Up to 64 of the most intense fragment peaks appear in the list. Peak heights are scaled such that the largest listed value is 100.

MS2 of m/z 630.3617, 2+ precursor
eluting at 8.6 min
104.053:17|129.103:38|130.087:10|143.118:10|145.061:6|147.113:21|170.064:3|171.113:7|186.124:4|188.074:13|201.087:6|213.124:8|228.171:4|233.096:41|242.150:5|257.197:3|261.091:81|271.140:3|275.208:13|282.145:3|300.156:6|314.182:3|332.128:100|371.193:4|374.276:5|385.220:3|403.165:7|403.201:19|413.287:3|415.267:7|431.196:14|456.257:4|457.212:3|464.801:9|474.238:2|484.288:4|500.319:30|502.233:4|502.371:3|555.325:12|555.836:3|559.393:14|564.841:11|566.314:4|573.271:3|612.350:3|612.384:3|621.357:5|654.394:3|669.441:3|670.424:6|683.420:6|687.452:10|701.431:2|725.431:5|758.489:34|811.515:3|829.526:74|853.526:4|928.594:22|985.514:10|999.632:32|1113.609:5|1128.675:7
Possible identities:
* MEAVAAQGKVKK [0.99]
Molecular formula: C54H98N16O16S
Monoisotopic mass: 1258.7067 Da
Mass error: +1.7 ppm
Bonds covered: 11 of 11
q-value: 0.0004
Protein: Phosphoglycerate mutase 1 (Pgam1, Q9DBJ1)
Position in protein: 243-254
Observed mass: 1258.709 Da
Order not fixed by the main ion series: none
Explained peaks: 332.13 (b3) | 261.09 (b2) | 829.53 (y8) | 233.10 (a2) | 129.10 (y1-H2O) | 758.49 (y7) | 999.63 (y10) | 500.32 (y10(2+)) | 928.59 (y9) | 147.11 (y1) | 403.20 (a4) | 104.05 (immonium M) | 559.39 (y5) | 431.20 (b4) | 275.21 (y2) | 564.84 (y11(2+)) | 687.45 (y6) | 130.09 (y1-NH3) | 985.51 (b10) | 143.12 (int. AV-CO) | 464.80 (y9(2+)) | 415.27 (y8(2+)) | 171.11 (int. AV) | 1128.68 (y11) | 300.16 (int. EAV) | 670.42 (y6-NH3) | 201.09 (int. EA) | 1113.61 (b11) | 374.28 (y3) | 621.36 (parent-H2O(2+)) | 242.15 (int. AVA) | 371.19 (int. EAVA) | 186.12 (int. GK) | 502.23 (b5) | 228.17 (int. KV) | 555.84 (y11-H2O(2+)) | 314.18 (int. QGK) | 257.20 (y2-H2O) | 413.29 (int. GKVK) | 385.22 (int. AQGK) | 573.27 (b6) | 502.37 (y4) | 282.15 (int. EAV-H2O) | 271.14 (int. AAQ) | 474.24 (a5)

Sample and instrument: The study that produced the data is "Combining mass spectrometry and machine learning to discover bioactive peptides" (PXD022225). Organism: Mus musculus. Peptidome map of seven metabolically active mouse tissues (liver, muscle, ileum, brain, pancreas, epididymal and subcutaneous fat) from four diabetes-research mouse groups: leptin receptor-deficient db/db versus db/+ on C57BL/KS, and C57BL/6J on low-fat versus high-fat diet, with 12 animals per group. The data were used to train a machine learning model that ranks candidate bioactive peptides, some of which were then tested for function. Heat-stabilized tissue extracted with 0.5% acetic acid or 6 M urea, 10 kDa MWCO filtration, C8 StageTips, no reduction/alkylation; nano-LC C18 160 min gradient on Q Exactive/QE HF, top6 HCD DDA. The analysis was done without digesting the sample with a protease. Acquired with HCD fragmentation.